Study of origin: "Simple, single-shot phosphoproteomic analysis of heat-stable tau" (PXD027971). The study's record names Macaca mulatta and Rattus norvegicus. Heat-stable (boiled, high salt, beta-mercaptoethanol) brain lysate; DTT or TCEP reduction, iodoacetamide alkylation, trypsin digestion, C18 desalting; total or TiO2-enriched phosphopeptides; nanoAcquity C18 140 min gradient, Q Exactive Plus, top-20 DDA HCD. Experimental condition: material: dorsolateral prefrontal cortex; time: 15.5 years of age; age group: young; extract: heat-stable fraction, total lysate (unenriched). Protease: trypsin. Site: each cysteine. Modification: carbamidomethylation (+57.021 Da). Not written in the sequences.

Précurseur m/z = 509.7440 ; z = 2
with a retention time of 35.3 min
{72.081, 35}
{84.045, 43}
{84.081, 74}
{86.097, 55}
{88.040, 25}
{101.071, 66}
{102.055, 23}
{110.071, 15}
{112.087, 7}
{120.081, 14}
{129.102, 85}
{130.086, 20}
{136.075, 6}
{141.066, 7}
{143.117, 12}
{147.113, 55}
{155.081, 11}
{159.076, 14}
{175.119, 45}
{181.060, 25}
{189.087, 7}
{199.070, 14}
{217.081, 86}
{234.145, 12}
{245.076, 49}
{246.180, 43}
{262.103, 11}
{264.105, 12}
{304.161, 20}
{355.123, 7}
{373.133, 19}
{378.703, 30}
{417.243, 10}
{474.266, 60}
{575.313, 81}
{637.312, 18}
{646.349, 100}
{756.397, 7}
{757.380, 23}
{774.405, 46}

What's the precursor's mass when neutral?
1017.473 Da, found by subtracting 1.00728 from the m/z and multiplying the difference by 2.

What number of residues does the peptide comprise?
The peptide is 9 residues long.

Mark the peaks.
| m/z | ion |
|---|---|
| 175.119 | y1 +R |
| 304.161 | y2 +E |
| 417.243 | y3 +L |
| 474.266 | y4 +G |
| 575.313 | y5 +T |
| 646.349 | y6 +A |
| 774.405 | y7 +Q |
| 245.076 | b2 +DE |
| 373.133 | b3 +Q |
| 756.397 | y7-H2O |
| 757.380 | y7-NH3 |
| 378.703 | y7-H2O^2 |
| 355.123 | b3-H2O |
| 88.040 | a1 |
| 217.081 | a2 |
| 141.066 | internal TG-H2O |
| 159.076 | internal TG |
| 84.045 | Imm-E-H2O |
| 86.097 | Imm-L/I |
| 101.071 | Imm-Q |
| 102.055 | Imm-E |
| 112.087 | Imm-R-NH3 |

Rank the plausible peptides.
DEQATGLER
Certainty: secure, 99%

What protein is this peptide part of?
Cytochrome c oxidase subunit 5B, mitochondrial (LOC707227, A0A5F8A157, Macaca mulatta), residues 94 to 102 (shared; other genes: 2).

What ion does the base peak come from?
The ion y6 gives the peak at m/z 646.349; it corresponds to the last 6 residues (ATGLER), charge 1+.

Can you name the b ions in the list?
b2 and b3.

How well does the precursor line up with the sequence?
With a calculated m/z of 509.7436, the error comes to +0.7 ppm.